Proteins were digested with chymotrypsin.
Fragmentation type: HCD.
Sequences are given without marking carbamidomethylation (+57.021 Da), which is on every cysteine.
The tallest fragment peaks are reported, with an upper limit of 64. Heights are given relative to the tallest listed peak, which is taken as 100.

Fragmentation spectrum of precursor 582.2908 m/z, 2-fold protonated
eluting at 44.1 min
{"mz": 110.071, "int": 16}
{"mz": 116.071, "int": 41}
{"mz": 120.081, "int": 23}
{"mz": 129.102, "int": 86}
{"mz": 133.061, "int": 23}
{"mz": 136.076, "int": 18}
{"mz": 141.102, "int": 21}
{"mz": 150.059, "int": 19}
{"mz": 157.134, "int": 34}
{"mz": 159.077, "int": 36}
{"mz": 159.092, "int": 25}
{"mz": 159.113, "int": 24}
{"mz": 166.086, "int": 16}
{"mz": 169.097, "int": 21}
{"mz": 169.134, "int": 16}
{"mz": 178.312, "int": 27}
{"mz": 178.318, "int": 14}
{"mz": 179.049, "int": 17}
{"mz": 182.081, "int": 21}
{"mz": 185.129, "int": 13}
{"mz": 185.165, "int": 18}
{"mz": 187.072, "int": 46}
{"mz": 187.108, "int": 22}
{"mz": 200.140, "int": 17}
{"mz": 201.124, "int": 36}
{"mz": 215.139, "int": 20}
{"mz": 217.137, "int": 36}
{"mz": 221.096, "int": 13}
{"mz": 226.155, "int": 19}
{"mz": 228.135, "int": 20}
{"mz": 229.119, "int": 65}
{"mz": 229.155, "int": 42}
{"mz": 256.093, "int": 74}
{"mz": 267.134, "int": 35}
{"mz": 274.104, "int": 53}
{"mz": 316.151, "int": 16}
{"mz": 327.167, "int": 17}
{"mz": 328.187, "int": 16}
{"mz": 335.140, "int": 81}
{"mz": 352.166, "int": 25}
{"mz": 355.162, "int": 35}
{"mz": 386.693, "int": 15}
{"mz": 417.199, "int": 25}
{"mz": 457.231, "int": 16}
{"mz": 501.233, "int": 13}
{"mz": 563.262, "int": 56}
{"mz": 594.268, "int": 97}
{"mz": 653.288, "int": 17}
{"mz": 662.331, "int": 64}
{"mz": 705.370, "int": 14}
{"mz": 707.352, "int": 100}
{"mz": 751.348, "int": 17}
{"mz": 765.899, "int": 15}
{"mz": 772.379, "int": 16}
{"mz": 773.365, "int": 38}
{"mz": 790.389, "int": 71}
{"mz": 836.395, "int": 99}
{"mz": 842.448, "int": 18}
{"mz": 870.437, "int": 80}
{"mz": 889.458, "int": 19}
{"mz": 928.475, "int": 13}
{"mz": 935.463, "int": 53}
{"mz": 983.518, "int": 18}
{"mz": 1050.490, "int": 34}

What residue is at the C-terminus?
Cysteine, C.

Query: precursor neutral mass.
In daltons, 1162.567, from (m/z − 1.00728) × 2.

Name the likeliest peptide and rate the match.
1. LDVELGRTTC (0.99)

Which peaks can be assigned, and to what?
y1 (179.049), a2 (201.124), b2 (229.119), b3 (328.187), b4 (457.231), y5 (594.268), y6 (707.352), y7 (836.395), y8 (935.463), y9 (1050.490)

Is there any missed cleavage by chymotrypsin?
2; cleavage was missed after L1 and L5.

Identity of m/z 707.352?
The signal at m/z 707.352 is annotated y6: the last 6 residues (LGRTTC), charge 1+.

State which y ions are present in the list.
y1, y5, y6, y7, y8 and y9.